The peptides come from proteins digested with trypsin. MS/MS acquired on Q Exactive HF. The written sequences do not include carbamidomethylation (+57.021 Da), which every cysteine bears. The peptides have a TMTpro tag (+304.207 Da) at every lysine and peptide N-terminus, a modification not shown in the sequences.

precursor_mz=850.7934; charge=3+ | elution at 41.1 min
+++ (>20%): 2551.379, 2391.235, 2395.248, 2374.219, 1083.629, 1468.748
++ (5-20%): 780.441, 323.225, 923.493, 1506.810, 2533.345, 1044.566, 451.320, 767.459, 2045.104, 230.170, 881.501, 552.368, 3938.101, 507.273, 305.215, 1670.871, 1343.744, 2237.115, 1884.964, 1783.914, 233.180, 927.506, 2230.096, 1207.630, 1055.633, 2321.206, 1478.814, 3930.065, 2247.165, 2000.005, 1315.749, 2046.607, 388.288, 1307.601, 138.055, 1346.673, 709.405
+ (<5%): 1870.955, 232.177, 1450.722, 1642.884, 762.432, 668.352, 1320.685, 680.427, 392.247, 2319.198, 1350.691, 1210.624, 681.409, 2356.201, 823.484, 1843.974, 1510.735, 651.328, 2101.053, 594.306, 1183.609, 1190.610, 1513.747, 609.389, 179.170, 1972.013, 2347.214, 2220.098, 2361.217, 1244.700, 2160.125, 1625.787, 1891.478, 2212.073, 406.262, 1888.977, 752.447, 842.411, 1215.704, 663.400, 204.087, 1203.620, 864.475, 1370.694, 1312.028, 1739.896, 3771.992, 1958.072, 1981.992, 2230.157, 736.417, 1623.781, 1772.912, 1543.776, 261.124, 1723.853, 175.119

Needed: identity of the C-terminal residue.
Lysine, i.e. K.

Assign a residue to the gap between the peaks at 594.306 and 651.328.
Between the peaks lies a gap of 57.022, matching glycine (G), for which the residue mass is 57.021.

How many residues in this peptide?
Length: 14 residues.

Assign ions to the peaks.
451.320 is y1 +K, 552.368 is y2 +T, 680.427 is y3 +Q, 767.459 is y4 +S, 881.501 is y5 +N, 1044.566 is y6 +Y, 1207.630 is y7 +Y, 1370.694 is y8 +Y, 392.247 is b1 +S, 507.273 is b2 +D, 594.306 is b3 +S, 651.328 is b4 +G, 1083.629 is b5 +K, 1343.744 is b7 +PY, 1506.810 is b8 +Y, 1783.914 is b10 +YN, 1870.955 is b11 +S, 663.400 is y3-NH3, 864.475 is y5-NH3, 1190.610 is y7-NH3, 1450.722 is y9-NH3, 1981.992 is b12-NH3, 1055.633 is a5, 1315.749 is a7, 1478.814 is a8, 305.215 is whole tag

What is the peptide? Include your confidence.
SDSGKPYYYNSQTK
Reliability: secure, 99%

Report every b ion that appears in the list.
b1, b2, b3, b4, b5, b7, b8, b10 and b11.

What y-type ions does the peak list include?
y1, y2, y3, y4, y5, y6, y7 and y8.

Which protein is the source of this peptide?
Pre-mRNA processing factor 40 homolog A (Prpf40a, A0A8I5ZVY5), residues 269 to 282.

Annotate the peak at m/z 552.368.
You are looking at y2 at m/z 552.368, which corresponds to the last 2 residues (TK), charge 1+.